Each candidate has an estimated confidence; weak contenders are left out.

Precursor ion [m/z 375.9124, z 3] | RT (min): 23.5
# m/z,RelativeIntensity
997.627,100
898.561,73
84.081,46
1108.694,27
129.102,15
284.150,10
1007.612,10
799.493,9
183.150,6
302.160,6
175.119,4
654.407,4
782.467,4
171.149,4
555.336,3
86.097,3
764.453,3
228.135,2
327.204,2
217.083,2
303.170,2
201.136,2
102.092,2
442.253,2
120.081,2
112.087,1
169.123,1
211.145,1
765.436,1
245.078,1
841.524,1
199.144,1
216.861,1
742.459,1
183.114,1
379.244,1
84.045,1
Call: KVVQVIRQR
Probability: 99%
PTMs: none
Formula: C49H92N18O12
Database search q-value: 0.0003
Protein: Large ribosomal subunit protein uL24m (MRPL24, Q96A35)
Residues: 75-83
Measured neutral mass: 1124.715 Da
Assignments: 175.12: y1 | 799.49: y6 | 898.56: y7 | 997.63: y8 | 442.25: y3-NH3 | 555.34: y4-NH3 | 654.41: y5-NH3 | 782.47: y6-NH3 | 211.15: b2-NH3 | 171.15: VV-CO internal | 199.14: VV internal | 228.14: VQ internal | 327.20: VVQ internal | 84.05: immonium Q-NH3 | 84.08: immonium K-NH3 | 86.10: immonium L/I | 112.09: immonium R-NH3

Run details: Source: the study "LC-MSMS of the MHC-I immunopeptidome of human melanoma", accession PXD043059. Source organism: Homo sapiens. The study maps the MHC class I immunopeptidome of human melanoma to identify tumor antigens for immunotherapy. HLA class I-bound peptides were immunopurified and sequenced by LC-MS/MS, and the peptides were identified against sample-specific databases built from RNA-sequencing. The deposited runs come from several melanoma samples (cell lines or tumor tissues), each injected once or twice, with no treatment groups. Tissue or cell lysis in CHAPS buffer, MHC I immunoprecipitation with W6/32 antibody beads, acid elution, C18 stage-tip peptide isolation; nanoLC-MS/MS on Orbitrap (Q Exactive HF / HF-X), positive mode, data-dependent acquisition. Sample conditions: extract: MHC class I immunoprecipitated peptides. Digestion enzyme: none used.